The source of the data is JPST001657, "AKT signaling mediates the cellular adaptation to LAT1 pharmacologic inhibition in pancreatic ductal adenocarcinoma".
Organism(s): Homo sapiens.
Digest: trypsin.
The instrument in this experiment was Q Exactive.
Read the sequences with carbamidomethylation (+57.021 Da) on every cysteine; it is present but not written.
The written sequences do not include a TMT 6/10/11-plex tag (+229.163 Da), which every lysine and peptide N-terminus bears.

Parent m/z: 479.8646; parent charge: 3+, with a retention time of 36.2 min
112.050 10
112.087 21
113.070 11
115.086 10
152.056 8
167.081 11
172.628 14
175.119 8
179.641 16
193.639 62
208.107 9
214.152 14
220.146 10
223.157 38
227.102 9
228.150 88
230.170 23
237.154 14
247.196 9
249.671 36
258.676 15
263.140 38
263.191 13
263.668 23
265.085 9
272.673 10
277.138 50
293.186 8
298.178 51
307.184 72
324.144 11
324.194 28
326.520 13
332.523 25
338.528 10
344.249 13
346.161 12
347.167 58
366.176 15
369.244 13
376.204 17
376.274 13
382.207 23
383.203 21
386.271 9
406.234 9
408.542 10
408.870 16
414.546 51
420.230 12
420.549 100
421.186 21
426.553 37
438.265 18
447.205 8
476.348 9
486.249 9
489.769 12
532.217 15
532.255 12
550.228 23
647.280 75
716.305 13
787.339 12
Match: RS[Phospho]AS[Phospho]PERMD
Match confidence: very strong
Alternative assignments: none
PTMs: phosphorylation on S2 and phosphorylation on S4
Formula: C48[13C]4H91N16[15N]O24P2S
Precursor error: -0.3 ppm
Intensity explained: 37%
Backbone bonds with an ion: 6 of 8
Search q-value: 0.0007
Protein match: Serine/arginine-rich splicing factor 7 (SRSF7, Q16629)
Residues: 230-238
Taxon: Homo sapiens
Residues whose order the peaks leave open: A3-S4, M8-D9
Ion assignments: immonium R-NH3 = 112.09, b1++ = 193.64, b2-H3PO4++ = 228.15, cleaved tag = 230.17, b3-H3PO4++ = 263.67, y2+ = 265.09, b2++ = 277.14, y5++ = 324.14, b4-H3PO4++ = 347.17, internal-PER = 383.20, b1+ = 386.27, y3+ = 421.19, precursor-H3PO4+++ = 447.21, y4-H2O+ = 532.22, y4+ = 550.23, y5+ = 647.28, y6-H3PO4+ = 716.31, y7-H3PO4+ = 787.34